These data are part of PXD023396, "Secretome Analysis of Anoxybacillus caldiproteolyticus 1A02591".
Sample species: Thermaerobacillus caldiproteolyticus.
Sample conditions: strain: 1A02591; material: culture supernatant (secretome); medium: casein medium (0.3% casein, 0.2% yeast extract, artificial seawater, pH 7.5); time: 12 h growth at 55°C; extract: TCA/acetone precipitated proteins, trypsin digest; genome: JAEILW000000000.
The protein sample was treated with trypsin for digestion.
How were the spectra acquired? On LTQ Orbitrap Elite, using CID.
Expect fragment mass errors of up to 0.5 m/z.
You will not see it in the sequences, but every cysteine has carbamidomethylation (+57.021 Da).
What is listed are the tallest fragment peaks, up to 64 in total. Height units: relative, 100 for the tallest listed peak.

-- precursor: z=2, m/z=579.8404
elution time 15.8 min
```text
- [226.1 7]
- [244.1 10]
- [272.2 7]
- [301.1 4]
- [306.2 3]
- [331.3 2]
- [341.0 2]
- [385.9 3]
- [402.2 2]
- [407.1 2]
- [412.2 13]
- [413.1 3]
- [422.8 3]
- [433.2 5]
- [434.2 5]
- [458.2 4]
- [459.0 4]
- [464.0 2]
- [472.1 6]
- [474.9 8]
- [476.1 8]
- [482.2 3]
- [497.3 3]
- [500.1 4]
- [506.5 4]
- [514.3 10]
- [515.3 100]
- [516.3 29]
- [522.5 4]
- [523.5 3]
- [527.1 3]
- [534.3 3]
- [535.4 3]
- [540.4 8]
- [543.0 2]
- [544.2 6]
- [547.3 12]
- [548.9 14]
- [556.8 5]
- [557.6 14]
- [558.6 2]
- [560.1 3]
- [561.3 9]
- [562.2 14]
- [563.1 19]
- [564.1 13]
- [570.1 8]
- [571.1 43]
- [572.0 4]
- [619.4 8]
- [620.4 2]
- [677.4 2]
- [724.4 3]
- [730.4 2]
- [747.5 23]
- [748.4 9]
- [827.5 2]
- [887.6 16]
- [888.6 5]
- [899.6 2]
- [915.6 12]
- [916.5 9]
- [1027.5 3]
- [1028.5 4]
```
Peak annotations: a2+ or y2+ at 244.1 | b2+ at 272.2 | y4+ at 412.2 | y4+ iso1 at 413.1 | b4+ at 482.2 | y5+ at 540.4 | precursor-H2O++ at 571.1 | b5+ at 619.4 | b5+ iso1 at 620.4 | y6+ at 677.4 | b6-NH3+ at 730.4 | b6+ at 747.5 | b6+ iso1 at 748.4 | b7-NH3+ at 827.5 | y8+ at 887.6 | y8+ iso1 at 888.6 | b8+ at 915.6 | b8+ iso1 at 916.5
Best match: RDPIHKPAPK
Chance of being right: 99%
Chemical formula: C52H87N17O13
Calculated mass: 1157.6669 Da
Mass error: -0.6 ppm
Matched intensity: 32%
Bonds covered: 5 of 9
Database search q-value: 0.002
Protein match: ATP synthase subunit beta (atpD, A0A7V9Z5L1)
Position in protein: 115-124
Protein's organism: Thermaerobacillus caldiproteolyticus
Order not fixed by the main ion series: R1-D2, P3-I4, P7-A8, P9-K10